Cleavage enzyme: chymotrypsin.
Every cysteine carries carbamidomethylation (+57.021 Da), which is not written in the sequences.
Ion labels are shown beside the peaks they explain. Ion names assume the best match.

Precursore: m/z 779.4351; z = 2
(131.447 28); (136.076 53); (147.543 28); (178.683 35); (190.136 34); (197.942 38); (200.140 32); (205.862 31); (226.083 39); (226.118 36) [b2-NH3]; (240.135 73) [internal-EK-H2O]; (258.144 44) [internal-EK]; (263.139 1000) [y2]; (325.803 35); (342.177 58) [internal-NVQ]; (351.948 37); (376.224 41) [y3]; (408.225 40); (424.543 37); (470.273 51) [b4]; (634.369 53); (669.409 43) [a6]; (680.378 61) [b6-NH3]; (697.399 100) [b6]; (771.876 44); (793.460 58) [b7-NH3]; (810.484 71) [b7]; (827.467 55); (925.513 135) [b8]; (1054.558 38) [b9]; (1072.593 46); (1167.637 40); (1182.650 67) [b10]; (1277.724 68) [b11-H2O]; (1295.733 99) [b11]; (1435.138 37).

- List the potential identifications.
  KNVQNIIDEKLPF (0.99)

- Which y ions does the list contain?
  y2 and y3.

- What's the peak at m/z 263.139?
  What appears at m/z 263.139 is y2, namely the last 2 residues (PF), charge 1+.

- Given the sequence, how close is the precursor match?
  m/z calculated: 779.4354. Resulting error: -0.4 ppm.